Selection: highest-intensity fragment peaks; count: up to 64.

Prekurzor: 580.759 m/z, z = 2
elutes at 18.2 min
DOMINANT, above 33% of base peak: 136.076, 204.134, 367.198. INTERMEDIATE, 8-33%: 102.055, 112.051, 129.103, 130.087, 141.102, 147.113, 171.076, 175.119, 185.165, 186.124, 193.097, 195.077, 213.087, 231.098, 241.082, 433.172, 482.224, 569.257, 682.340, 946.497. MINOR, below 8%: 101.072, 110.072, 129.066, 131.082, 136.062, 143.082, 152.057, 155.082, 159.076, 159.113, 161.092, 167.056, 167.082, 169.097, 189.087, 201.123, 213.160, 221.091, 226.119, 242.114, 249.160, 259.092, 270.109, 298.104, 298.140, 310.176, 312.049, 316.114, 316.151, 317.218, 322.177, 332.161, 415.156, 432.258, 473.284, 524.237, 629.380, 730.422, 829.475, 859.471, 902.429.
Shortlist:
- EEGYISD[+57.0215]YK 50%
- EEGYISDYK[+57.0215] 10%
The doubt is over which residue is modified.
Peak annotations, taking the likeliest candidate: 102.055 [a1] | 129.103 [y1-H2O] | 130.087 [y1-NH3] | 136.076 [immonium Y] | 147.113 [y1] | 231.098 [a2] | 241.082 [b2-H2O] | 259.092 [b2] | 298.104 [b3-H2O] | 310.176 [y2] | 316.114 [b3] | 482.224 [y3] | 569.257 [y4] | 682.340 [y5] | 902.429 [y7]

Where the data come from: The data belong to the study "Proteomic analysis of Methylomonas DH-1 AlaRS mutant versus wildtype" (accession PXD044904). The sample was taken from Methylomonas sp. The sample: strain: DH-1; material: cells; medium: nitrate mineral salts medium with 20% methane. The digestion used trypsin. Fragment spectra were generated by HCD and measured on Q Exactive Plus.